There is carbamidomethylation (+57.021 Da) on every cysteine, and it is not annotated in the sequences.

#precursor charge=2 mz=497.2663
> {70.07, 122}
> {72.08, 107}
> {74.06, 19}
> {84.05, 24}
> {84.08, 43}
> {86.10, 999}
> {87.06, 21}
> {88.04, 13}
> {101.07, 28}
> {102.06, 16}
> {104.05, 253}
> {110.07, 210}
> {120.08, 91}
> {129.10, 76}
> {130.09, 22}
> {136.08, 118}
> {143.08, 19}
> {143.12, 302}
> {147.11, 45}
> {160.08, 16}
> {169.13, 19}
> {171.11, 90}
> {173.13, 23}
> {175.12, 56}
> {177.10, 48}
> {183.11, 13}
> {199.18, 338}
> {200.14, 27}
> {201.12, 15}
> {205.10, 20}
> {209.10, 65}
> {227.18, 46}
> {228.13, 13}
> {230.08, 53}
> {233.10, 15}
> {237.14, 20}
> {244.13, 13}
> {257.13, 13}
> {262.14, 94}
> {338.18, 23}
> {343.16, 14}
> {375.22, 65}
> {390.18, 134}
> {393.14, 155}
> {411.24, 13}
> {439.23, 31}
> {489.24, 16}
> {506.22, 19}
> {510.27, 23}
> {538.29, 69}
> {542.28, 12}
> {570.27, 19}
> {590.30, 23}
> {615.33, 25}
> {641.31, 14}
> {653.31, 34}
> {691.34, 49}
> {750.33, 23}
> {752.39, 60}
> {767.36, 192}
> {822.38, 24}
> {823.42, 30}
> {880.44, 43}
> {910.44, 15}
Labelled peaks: imm K-NH3 84.08 | imm L/I 86.10 | imm N 87.06 | imm D 88.04 | y1-H2O 129.10 | y1-NH3 130.09 | imm Y 136.08 | y1 147.11 | a2 199.18 | int. IN-CO 200.14 | b2 227.18 | int. IN 228.13 | int. ND 230.08 | y2-H2O 244.13 | y2 262.14 | int. IND 343.16 | y3 375.22 | int. NDY 393.14 | int. INDY 506.22 | y4 538.29 | y5 653.31 | y6-NH3 750.33 | y6 767.36 | y7 880.44
Proposed peptide: LINDYLDK [0.99]
Mods: none
Calculated mass: 992.5179 Da
Explained intensity: 55%
Cleavages seen: 7 of 7
From protein: Leupeptin-inactivating enzyme 1 (lieA2, A0ABY3ZF77)
Measured neutral mass: 992.518 Da

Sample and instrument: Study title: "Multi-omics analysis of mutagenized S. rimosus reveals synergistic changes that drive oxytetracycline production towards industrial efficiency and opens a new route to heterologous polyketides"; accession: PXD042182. The sample is from Streptomyces rimosus subsp. rimosus. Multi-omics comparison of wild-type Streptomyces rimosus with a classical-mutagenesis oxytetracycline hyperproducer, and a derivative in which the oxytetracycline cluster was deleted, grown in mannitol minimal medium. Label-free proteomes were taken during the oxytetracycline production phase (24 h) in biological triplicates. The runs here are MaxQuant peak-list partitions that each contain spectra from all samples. Protein digestion was performed with trypsin. Spectra were acquired on Q Exactive HF. The software merged each recognised isotope cluster into one peak at charge 1.